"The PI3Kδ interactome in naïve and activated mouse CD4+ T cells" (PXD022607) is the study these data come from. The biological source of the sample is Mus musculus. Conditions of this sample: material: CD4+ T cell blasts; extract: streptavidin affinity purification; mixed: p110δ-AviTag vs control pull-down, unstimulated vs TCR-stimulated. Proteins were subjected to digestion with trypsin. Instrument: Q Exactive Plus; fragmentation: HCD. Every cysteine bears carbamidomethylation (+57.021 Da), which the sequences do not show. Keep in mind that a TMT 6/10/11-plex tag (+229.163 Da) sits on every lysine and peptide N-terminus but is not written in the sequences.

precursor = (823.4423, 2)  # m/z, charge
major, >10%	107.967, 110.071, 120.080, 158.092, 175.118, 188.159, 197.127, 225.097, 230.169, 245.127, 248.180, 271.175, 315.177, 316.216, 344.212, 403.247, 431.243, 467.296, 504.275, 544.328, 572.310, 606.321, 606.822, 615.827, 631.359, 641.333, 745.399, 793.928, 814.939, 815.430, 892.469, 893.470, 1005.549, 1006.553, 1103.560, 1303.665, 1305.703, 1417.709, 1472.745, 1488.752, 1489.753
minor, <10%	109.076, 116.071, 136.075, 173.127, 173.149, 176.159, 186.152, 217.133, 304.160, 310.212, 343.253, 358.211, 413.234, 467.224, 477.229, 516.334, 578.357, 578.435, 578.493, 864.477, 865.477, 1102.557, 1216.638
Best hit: NSISNFLHSLER
P(correct): 99%
Mods: only the fixed ones
Formula: C69[13C]4H117N20[15N]O22
Theoretical neutral mass: 1644.8787 Da
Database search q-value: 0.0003
Residues whose order the peaks leave open: S9-L10
Fragment ions: 110.071 Imm-H, 120.080 Imm-F, 158.092 y1-NH3, 175.118 y1, 225.097 int(HS), 230.169 tag ion, 304.160 y2, 316.216 a1, 344.212 b1, 403.247 a2, 413.234 b2-H2O, 431.243 b2, 467.224 int(HSLE), 504.275 y4, 516.334 a3, 544.328 b3, 606.321 b9-H2O^2, 606.822 b9-H2O^2 isotope, 631.359 b4, 641.333 y5, 745.399 b5, 864.477 a6, 892.469 b6, 1005.549 b7, 1102.557 y9